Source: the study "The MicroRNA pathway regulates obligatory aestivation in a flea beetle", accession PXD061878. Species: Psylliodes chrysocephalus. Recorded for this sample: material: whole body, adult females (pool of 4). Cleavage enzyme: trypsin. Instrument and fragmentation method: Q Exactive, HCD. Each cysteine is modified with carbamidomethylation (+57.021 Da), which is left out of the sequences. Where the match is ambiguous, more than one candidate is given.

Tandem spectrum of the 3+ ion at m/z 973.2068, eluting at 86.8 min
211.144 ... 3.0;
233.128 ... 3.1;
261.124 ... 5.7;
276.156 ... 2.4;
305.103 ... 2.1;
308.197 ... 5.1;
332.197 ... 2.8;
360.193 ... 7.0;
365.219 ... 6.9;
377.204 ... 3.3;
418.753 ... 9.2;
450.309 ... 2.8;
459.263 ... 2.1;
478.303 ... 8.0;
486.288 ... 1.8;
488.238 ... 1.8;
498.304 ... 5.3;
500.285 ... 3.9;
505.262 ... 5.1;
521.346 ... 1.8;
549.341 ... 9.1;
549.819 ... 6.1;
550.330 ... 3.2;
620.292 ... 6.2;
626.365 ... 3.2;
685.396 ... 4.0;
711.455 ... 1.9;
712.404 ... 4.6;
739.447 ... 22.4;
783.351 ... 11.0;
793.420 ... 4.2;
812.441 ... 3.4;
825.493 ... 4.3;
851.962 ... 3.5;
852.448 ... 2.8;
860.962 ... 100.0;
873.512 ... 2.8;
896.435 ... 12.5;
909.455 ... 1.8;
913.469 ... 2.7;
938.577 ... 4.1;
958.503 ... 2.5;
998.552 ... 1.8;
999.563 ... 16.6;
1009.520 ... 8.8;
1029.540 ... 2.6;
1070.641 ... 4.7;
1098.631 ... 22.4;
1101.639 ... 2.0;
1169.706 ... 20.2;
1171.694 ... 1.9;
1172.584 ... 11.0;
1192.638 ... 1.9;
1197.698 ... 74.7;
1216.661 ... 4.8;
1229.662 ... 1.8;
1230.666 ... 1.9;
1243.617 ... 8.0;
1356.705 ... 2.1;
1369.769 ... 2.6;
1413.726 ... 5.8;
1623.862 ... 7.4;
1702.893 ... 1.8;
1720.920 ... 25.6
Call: RILDQIPYVVPPLGLAYIIYDQTEK
Match probability: 99%
Next best: nothing close
Modifications: none | Theoretical neutral mass: 2916.6001 Da | Mass error: -0.5 ppm | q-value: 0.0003 | Neutral mass: 2916.599 Da | Order taken from the database: R1-D4, P12-L13, E24-K25
Peak annotations: y2 at 276.156, y3 at 377.204, y4 at 505.262, y5 at 620.292, y6 at 783.351, y7 at 896.435, y8 at 1009.520, y9 at 1172.584, y10 at 1243.617, y11 at 1356.705, y12 at 1413.726, y14 at 1623.862, y14++ at 812.441, y15 at 1720.920, y15++ at 860.962, b4 at 498.304, b5 at 626.365, b6 at 739.447, b7++ at 418.753, b8 at 999.563, b8++ at 500.285, b9 at 1098.631, b9++ at 549.819, b10 at 1197.698, b16++ at 873.512, y4-NH3 at 488.238, y15-H2O at 1702.893, y15-H2O++ at 851.962, y15-NH3++ at 852.448, a6 at 711.455, a9 at 1070.641, a10 at 1169.706, int(IP) at 211.144, int(PY-CO) at 233.128, int(PY) at 261.124, int(PPL) at 308.197, int(PYV) at 360.193, int(PPLG) at 365.219, int(PYVV) at 459.263, int(PPLGL) at 478.303, int(PPLGLA) at 549.341